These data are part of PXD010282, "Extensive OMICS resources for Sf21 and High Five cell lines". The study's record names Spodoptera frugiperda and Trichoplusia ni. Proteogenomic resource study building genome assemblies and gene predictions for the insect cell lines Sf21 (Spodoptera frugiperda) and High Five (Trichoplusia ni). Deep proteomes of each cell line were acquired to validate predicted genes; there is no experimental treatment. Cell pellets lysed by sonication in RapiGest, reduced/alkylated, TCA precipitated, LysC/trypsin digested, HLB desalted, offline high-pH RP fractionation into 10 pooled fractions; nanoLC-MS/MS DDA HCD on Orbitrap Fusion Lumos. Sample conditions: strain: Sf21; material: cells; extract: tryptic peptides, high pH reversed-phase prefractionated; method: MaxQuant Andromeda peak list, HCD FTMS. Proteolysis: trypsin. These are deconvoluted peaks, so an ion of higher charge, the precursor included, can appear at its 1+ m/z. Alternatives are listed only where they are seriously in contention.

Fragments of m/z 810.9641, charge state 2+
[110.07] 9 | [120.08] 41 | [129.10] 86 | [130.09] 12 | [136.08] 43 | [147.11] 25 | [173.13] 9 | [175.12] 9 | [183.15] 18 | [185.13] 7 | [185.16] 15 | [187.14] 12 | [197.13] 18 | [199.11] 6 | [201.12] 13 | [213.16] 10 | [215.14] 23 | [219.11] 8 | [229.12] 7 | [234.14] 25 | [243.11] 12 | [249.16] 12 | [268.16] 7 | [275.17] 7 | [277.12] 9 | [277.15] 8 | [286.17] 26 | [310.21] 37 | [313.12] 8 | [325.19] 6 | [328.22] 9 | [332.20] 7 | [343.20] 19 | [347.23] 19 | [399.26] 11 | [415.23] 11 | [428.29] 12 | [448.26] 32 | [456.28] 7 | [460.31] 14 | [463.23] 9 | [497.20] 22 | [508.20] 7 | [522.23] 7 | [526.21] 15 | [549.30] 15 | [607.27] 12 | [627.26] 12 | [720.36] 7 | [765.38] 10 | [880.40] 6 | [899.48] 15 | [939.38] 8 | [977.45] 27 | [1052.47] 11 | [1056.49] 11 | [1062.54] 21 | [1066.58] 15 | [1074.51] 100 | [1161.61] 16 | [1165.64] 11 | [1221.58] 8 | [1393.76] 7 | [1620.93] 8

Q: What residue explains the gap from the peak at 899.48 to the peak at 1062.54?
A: Delta = 163.06; match: tyrosine (Y) (residue mass 163.06).

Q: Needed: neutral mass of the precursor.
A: Result 1619.914 Da; calc: (m/z − 1.00728) × 2.

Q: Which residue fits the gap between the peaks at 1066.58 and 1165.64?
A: The match is valine (V): gap 99.06, residue mass 99.07.

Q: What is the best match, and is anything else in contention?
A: KVDIVSDAAYVILSK
Assignment confidence: 0.99

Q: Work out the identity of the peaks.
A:
129.10	y1-H2O
130.09	y1-NH3
136.08	immonium Y
147.11	y1
234.14	y2
325.19	b3-H2O
343.20	b3
347.23	y3
428.29	a4
456.28	b4
460.31	y4
899.48	b9
1062.54	b10
1066.58	y10
1161.61	b11
1165.64	y11
1393.76	y13
1620.93	parent

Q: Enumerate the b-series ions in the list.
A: b3, b4, b9, b10 and b11.

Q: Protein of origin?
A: Hydroxysteroid dehydrogenase-like protein 2 (LOC118264668, A0A2H1V6V2, Spodoptera frugiperda), residues 221 to 235; the same sequence is also encoded elsewhere (other genes: 1).